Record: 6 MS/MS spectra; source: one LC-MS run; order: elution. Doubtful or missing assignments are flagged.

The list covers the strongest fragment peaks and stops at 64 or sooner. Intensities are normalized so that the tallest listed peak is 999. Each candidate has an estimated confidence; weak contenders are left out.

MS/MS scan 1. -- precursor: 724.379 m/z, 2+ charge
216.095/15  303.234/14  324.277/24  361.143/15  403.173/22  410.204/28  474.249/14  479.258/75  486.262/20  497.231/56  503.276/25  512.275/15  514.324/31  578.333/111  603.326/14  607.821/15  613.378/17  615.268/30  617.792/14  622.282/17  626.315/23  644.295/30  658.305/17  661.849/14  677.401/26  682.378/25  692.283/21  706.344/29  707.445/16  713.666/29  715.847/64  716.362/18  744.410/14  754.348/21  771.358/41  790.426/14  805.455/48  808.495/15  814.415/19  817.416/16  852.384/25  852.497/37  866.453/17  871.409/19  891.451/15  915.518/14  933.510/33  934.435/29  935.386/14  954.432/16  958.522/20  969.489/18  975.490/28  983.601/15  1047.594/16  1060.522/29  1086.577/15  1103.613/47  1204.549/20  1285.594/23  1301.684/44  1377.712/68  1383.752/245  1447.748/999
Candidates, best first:
* AGSEGLQQVVGM[+15.9949]KK - confident, 99%
Cleavages seen: 7 of 13
Peaks accounted for: 479.258 (y4), 578.333 (y5), 677.401 (y6), 805.455 (y7), 933.510 (y8), 1103.613 (y10), 216.095 (b3), 771.358 (b8), 969.489 (b10), 1086.577 (y10-NH3), 607.821 (y11-H2O(2+)), 1301.684 (y12-H2O), 497.231 (b6-H2O), 1447.748 (precursor)

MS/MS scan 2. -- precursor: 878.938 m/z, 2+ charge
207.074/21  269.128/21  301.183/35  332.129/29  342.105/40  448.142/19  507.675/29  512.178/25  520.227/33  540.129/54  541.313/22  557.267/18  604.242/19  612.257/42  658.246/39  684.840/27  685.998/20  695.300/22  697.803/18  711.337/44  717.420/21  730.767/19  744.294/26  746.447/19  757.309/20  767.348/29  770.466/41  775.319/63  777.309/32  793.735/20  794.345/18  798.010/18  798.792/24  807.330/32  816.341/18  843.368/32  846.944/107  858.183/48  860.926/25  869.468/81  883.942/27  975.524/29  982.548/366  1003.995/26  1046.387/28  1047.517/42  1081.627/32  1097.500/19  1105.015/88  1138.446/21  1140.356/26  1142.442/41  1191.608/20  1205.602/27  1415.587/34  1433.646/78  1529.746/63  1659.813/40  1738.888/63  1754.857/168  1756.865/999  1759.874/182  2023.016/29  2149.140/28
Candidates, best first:
* VEGDM[+15.9949]QVPDLDIKGPK - probable, 90%
Cleavages seen: 4 of 15
Peaks accounted for: 301.183 (y3), 770.466 (y7), 982.548 (y9), 1081.627 (y10), 541.313 (y10(2+)), 775.319 (b7), 612.257 (b6-CH4SO), 658.246 (b6-H2O), 757.309 (b7-H2O), 1756.865 (precursor)

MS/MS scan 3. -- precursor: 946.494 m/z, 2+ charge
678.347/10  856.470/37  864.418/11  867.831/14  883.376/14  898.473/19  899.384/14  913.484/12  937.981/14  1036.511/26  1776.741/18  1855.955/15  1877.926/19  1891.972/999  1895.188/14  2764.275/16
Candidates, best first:
* LGELSDKIGSTIDDTISK - possible, 60%
Peaks accounted for: 1036.511 (y10), 856.470 (b8), 913.484 (b9), 937.981 (precursor-NH3(2+))

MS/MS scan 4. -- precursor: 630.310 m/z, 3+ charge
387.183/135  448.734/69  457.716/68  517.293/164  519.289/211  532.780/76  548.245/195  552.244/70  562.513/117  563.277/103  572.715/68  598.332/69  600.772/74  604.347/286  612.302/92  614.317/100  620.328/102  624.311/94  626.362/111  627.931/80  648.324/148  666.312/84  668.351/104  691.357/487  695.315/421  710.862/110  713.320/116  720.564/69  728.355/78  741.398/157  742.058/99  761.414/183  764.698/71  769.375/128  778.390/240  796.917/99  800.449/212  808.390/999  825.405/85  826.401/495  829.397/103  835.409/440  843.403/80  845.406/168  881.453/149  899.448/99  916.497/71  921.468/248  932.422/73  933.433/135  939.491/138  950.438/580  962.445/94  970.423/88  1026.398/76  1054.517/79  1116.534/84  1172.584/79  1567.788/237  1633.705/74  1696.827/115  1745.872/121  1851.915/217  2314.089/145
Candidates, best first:
* EADIHFLIDGSSSIQEK - probable, 90%
Cleavages seen: 7 of 16
Peaks accounted for: 517.293 (y4), 691.357 (y6), 778.390 (y7), 835.409 (y8), 950.438 (y9), 713.320 (b6), 826.401 (b7), 939.491 (b8), 1054.517 (b9), 387.183 (y3-NH3), 932.422 (y9-H2O), 548.245 (b5-H2O), 695.315 (b6-H2O), 808.390 (b7-H2O), 921.468 (b8-H2O), 624.311 (precursor-H2O(3+))

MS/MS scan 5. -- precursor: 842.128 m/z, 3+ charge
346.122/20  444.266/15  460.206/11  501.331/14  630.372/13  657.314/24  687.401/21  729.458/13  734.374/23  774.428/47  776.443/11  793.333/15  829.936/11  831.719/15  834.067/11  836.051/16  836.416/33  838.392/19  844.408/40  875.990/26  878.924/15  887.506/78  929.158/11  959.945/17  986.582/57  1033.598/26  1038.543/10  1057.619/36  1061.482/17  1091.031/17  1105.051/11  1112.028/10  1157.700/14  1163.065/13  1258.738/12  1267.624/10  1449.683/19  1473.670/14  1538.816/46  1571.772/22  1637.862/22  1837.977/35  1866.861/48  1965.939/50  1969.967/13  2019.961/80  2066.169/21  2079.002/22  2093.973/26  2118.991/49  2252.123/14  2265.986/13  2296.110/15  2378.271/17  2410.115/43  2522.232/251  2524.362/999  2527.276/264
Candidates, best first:
* SEEIPKPSKDGVTVAVISGEALGIK - probable, 90%
Cleavages seen: 11 of 24
Peaks accounted for: 501.331 (y5), 630.372 (y6), 687.401 (y7), 774.428 (y8), 887.506 (y9), 444.266 (y9(2+)), 986.582 (y10), 1057.619 (y11), 2066.169 (y21), 1033.598 (y21(2+)), 346.122 (b3), 1267.624 (b12), 734.374 (b14(2+)), 1538.816 (b15), 1637.862 (b16), 875.990 (b17(2+)), 1837.977 (b18), 2378.271 (b24), 2524.362 (precursor)

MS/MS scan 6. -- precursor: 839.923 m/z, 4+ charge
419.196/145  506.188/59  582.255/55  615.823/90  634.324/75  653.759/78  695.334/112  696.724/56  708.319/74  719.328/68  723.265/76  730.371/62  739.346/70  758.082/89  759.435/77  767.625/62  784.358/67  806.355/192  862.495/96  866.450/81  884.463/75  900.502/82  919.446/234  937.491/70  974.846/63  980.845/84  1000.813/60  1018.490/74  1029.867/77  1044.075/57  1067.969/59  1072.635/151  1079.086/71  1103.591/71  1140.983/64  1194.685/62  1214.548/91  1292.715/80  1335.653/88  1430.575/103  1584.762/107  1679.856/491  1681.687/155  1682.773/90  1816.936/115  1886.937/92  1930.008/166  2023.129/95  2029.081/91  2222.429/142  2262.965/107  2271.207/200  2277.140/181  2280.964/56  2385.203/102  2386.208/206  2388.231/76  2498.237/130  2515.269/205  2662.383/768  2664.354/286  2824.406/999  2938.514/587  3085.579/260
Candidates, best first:
* DGVFLYFEDNAGVIVNNKGEM[+15.9949]KGSAITGPVAK - probable, 90%
Cleavages seen: 11 of 31
Peaks accounted for: 900.502 (y10), 1816.936 (y18), 1930.008 (y19), 2029.081 (y20), 1079.086 (y22(2+)), 2271.207 (y23), 2386.208 (y24), 2515.269 (y25), 2662.383 (y26), 2938.514 (y28), 3085.579 (y29), 419.196 (b4), 695.334 (b6), 2498.237 (y25-NH3), 1018.490 (b19-NH3(2+)), 506.188 (internal FEDN)

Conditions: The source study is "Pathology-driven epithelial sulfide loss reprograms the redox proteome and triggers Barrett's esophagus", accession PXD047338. This sample is of Homo sapiens origin. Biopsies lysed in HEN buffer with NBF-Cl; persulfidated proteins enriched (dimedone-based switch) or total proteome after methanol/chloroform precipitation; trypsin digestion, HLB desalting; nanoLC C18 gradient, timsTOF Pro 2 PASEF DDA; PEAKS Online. Sample details: material: esophageal biopsy. The peptides come from proteins digested with trypsin. Run on timsTOF Pro 2.